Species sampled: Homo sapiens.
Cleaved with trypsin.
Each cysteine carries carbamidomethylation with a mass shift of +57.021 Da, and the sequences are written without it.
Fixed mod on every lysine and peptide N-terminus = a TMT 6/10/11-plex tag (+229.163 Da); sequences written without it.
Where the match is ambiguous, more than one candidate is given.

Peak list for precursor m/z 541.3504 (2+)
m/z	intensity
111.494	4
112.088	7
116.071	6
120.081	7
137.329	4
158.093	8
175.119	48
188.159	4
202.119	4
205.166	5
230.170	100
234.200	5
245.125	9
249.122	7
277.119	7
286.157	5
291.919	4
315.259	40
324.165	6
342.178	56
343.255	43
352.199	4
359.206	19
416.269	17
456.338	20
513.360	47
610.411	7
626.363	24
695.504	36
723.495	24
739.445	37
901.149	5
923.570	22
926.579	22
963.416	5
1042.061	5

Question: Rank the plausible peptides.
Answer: ILGPIPSR
Conf.: very strong
Also possible: n/a

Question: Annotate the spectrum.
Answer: 112.088 imm(R-NH3); 158.093 y(1)-NH3; 175.119 y(1); 230.170 cleaved tag; 245.125 y(2)-NH3; 315.259 a(1); 342.178 y(3)-NH3; 343.255 b(1); 359.206 y(3); 456.338 b(2); 513.360 b(3); 610.411 b(4); 626.363 y(6); 695.504 a(5); 723.495 b(5); 739.445 y(7)

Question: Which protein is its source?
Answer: Dual specificity protein kinase CLK2 (CLK2, P49760), residues 396 to 403.